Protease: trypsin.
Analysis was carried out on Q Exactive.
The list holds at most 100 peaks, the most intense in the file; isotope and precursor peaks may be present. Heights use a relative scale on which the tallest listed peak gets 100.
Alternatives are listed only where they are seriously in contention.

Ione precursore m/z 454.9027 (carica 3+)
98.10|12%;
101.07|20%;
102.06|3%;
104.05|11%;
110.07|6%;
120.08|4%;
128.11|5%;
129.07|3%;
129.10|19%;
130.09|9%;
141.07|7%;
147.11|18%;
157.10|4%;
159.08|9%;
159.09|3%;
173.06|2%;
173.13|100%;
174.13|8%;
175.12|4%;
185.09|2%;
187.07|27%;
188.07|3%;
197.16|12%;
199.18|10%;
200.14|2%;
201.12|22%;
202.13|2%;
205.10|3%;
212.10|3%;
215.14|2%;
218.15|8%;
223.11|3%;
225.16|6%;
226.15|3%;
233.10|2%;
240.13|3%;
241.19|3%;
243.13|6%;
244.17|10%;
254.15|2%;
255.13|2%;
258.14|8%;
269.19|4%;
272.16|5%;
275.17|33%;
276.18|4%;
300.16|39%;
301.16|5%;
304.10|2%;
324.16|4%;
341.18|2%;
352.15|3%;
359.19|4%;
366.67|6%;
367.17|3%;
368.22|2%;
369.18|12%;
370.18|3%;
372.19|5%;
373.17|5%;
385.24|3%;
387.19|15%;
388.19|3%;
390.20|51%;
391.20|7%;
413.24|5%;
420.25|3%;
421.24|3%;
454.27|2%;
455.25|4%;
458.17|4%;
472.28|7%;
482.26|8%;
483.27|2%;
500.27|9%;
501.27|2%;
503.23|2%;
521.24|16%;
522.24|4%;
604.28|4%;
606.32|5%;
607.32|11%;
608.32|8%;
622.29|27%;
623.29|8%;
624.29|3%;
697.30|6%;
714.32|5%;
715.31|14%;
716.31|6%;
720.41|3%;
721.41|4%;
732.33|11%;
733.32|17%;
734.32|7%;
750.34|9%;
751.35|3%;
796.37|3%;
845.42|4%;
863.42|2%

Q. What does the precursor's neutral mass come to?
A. The m/z less the proton mass (1.00728), all multiplied by 3, is 1361.686 Da.

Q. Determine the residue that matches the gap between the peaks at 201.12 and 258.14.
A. Between the peaks lies a gap of 57.02, matching glycine (G), for which the residue mass is 57.02.

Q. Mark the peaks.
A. 147.11 -> y1 +K, 218.15 -> y2 +A, 275.17 -> y3 +G, 390.20 -> y4 +N[+0.9840], 521.24 -> y5 +M, 622.29 -> y6 +T, 750.34 -> y7 +Q, 863.42 -> y8 +I, 201.12 -> b2 +SL, 258.14 -> b3 +G, 387.19 -> b4 +E, 500.27 -> b5 +L, 129.10 -> y1-H2O, 130.09 -> y1-NH3, 200.14 -> y2-H2O, 372.19 -> y4-H2O, 373.17 -> y4-NH3, 604.28 -> y6-H2O, 732.33 -> y7-H2O, 733.32 -> y7-NH3, 366.67 -> y7-H2O(2+), 845.42 -> y8-H2O, 240.13 -> b3-H2O, 369.18 -> b4-H2O, 482.26 -> b5-H2O, 173.13 -> a2, 359.19 -> a4, 472.28 -> a5, 129.07 -> internal GA, 159.08 -> internal GE-CO, 173.06 -> internal N[+0.9840]G, 187.07 -> internal GE, 205.10 -> internal TM-CO, 215.14 -> internal EL-CO, 233.10 -> internal TM, 243.13 -> internal EL, 300.16 -> internal LGE, 304.10 -> internal MN[+0.9840]G, 413.24 -> internal LGEL, 101.07 -> immonium Q, 102.06 -> immonium E, 104.05 -> immonium M, 174.13 -> a2 M+1, 188.07 -> internal GE M+1, 202.13 -> b2 M+1, 276.18 -> y3 M+1, 301.16 -> internal LGE M+1, 367.17 -> y7-H2O(2+) M+1, 370.18 -> b4-H2O M+1, 388.19 -> b4 M+1, 391.20 -> y4 M+1, 483.27 -> b5-H2O M+1, 501.27 -> b5 M+1, 522.24 -> y5 M+1, 623.29 -> y6 M+1, 624.29 -> y6 M+2, 734.32 -> y7-NH3 M+1, 751.35 -> y7 M+1

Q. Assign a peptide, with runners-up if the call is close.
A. SLGELIQTMN[+0.9840]GAK
Confidence: firm, 99%

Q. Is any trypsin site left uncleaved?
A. Missed cleavages: none.

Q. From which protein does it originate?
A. Triosephosphate isomerase (tpi1b, A0A8P4KHR7), residues 19 to 31.

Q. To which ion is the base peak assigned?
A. m/z 173.13 is a2: the first 2 residues (SL), charge 1+, minus CO.

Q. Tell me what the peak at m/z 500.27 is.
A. That's b5 at m/z 500.27, in other words the first 5 residues (SLGEL), charge 1+.